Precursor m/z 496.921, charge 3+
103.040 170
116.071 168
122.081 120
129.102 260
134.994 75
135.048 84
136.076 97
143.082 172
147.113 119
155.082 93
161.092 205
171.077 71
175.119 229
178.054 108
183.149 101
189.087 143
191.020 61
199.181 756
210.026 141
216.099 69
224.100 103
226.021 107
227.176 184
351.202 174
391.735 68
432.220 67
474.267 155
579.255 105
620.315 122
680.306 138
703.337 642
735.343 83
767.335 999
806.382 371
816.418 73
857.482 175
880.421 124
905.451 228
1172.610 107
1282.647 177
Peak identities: 129.10 (y1-H2O+), 147.11 (y1+), 161.09 (a2+), 171.08 (b2-H2O+), 189.09 (b2+), 620.32 (y5+), 735.34 (y6+), 806.38 (y7+), 905.45 (y8+), 1172.61 (y11+), 1282.65 (y12-H2O+)
Top candidate: STQGPIVADKNC[+57.0215]AK
Certainty: almost certain
PTMs: carbamidomethylation on C12
Formula: C61H105N19O22S
Calculated mass: 1487.7402 Da
Backbone bonds with an ion: 7 of 13
Protein: Proteasome subunit beta type-2 (PUP1, P25043)
Location: 49-62
Organism: Saccharomyces cerevisiae

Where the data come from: Species listed for the study: Chlamydomonas reinhardtii and Saccharomyces cerevisiae. Sample conditions: material: cell lysate; medium: full medium with 2% glucose; extract: GFP-Trap co-immunoprecipitation, on-bead tryptic digest. Enzymatic digestion was performed using trypsin. Spectra from Q Exactive HF. The software merged each recognised isotope cluster into one peak at charge 1.